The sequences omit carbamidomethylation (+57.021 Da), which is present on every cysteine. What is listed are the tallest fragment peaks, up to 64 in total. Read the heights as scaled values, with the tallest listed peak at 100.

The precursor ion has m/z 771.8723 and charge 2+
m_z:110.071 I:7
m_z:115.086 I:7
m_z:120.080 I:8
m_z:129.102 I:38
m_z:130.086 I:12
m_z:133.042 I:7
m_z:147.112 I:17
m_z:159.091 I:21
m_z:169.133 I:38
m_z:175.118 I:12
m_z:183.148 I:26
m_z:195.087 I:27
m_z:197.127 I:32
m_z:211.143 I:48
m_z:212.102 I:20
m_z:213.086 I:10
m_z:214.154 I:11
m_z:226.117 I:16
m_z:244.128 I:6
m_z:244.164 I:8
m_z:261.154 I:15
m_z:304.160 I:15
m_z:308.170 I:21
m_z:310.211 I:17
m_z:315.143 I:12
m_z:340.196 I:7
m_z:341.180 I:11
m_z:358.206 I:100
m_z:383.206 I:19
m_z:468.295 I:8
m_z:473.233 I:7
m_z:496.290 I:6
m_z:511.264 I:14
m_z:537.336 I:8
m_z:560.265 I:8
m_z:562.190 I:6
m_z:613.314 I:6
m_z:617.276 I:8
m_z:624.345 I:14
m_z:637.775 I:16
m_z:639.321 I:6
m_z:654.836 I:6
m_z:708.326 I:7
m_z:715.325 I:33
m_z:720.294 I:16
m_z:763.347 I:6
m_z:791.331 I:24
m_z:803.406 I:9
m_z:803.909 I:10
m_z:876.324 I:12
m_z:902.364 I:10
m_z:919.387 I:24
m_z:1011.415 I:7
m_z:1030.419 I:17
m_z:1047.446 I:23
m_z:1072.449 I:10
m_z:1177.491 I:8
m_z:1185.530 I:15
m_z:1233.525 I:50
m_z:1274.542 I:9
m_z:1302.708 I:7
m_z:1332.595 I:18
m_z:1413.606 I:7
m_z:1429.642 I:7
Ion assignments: [(129.102, "y1-H2O"), (130.086, "y1-NH3"), (133.042, "imm(C(cam))"), (147.112, "y1"), (159.091, "imm(W)"), (169.133, "internal PV-CO"), (183.148, "a2"), (197.127, "internal PV"), (211.143, "b2"), (212.102, "internal PN"), (213.086, "internal DP"), (244.128, "y2-NH3"), (261.154, "y2"), (310.211, "b3"), (315.143, "internal WQ"), (340.196, "y3-H2O"), (341.180, "y3-NH3"), (358.206, "y3"), (383.206, "internal PVW"), (468.295, "a4"), (473.233, "y4"), (496.290, "b4"), (511.264, "internal PVWQ"), (560.265, "y5"), (624.345, "b5"), (639.321, "internal PVWQQ"), (715.325, "y12 2+"), (720.294, "y6"), (791.331, "y7"), (902.364, "y8-NH3"), (919.387, "y8"), (1030.419, "y9-NH3"), (1047.446, "y9"), (1185.530, "b10"), (1233.525, "y10"), (1332.595, "y11"), (1429.642, "y12")]
Putative IDs: {"IPVWQQACSDPNK": 0.99}
Molecular formula: C67H103N19O21S
Calculated monoisotopic mass: 1541.7297 Da
Matched intensity: 73%
Bonds covered: 12 of 12
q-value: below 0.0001
From protein: BAR/IMD domain-containing adapter protein 2 (BAIAP2, A0A671Z0D5)
Location: 229-241
Species: Sparus aurata
Observed mass: 1541.730 Da

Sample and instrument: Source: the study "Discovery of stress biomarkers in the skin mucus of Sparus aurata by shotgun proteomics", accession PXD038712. The analysed material came from Sparus aurata. Conditions of this sample: material: skin mucus; treatment: hypoxia. The digestion used trypsin. Instrument | Q Exactive.